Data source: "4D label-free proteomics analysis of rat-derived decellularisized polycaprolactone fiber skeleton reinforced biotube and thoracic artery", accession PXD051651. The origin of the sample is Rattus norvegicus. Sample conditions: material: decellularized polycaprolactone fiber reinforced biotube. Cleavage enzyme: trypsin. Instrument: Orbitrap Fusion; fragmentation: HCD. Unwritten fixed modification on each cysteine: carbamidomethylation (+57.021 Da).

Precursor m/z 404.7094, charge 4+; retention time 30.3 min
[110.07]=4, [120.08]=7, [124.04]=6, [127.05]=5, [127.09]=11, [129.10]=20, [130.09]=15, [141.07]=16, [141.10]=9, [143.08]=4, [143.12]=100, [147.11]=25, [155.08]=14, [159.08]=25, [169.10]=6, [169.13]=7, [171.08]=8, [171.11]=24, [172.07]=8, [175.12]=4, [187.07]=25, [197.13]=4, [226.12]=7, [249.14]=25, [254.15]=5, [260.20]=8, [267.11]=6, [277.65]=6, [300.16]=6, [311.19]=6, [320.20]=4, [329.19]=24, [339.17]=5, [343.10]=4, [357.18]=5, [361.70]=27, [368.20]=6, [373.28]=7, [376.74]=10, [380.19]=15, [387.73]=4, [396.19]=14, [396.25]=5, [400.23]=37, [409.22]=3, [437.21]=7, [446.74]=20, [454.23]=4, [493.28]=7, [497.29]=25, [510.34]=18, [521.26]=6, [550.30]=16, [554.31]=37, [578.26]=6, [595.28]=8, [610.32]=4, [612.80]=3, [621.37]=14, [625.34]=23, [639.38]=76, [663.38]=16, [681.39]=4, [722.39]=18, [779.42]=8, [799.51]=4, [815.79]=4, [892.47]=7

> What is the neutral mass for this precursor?
The calculation (m/z − 1.00728) × 4 returns 1614.808 Da.

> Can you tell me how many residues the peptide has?
Its length is 18 residues.

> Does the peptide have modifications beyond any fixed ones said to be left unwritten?
Yes, this peptide has oxidation on P9.

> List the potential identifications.
GELGPVGNP(ox)GPAGPAGPR
Assignment confidence: good, 90%

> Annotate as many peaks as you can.
175.12: y1+, 329.19: y3+, 400.23: y4+, 497.29: y5+, 249.14: y5++, 554.31: y6+, 277.65: y6++, 625.34: y7+, 722.39: y8+, 361.70: y8++, 779.42: y9+, 892.47: y10+, 446.74: y10++, 187.07: b2+, 300.16: b3+, 357.18: b4+, 454.23: b5+, 610.32: b7+, 339.17: b4-H2O+, 159.08: a2+, 226.12: int. GPA, 254.15: int. GPV, 368.20: int. PVGN, 396.19: int. P(ox)GPAG